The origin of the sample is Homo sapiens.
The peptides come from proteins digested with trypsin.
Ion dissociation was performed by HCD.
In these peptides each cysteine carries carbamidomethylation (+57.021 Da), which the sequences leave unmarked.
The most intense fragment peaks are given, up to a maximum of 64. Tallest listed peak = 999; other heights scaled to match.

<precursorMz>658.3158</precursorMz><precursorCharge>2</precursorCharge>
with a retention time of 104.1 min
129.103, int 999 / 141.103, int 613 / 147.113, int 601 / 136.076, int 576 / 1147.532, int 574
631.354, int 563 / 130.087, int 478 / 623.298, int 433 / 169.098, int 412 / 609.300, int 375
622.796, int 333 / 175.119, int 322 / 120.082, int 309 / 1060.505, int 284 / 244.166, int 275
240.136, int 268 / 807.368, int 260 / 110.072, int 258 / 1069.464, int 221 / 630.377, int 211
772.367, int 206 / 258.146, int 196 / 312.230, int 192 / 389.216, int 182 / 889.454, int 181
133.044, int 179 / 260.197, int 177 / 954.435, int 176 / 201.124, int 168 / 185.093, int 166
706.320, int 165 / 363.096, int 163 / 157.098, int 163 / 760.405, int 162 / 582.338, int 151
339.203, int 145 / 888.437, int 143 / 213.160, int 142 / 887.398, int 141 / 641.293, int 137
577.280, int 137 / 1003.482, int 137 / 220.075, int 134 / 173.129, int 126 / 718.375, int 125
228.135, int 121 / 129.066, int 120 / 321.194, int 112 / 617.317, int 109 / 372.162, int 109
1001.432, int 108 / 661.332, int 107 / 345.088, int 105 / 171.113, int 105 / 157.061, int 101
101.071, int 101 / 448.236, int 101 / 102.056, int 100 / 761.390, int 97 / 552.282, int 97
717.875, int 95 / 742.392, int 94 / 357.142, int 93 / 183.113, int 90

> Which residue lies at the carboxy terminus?
Lysine (K).

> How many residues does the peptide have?
The peptide has 12 residues.

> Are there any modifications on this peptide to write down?
Yes, record deamidation on N5.

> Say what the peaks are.
y(1) +K 147.113
y(2) +L 260.197
y(8) 1003.482
y(9) +G 1060.505
y(10) +S 1147.532
y(11)++ +P 622.796
b(2) +AP 169.098
y(1)-H2O 129.103
y(1)-NH3 130.087
a(2) 141.103
a(3) 228.135
internal PSGN[+0.9840] 357.142
immonium E 102.056
immonium C(cam) 133.044
y(11)++ M+1 623.298

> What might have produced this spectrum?
#1 APSGN[+0.9840]EEPCLLK (confidence 99%)
Another precursor seems to contribute: CSDFTEEICR, 2+, precursor 658.77. Ions: y(1) 175.119, b(3) 363.096, y(3) 448.236, y(4) 577.280, y(5) 706.320, y(6) 807.368, y(7) 954.435, y(8) 1069.464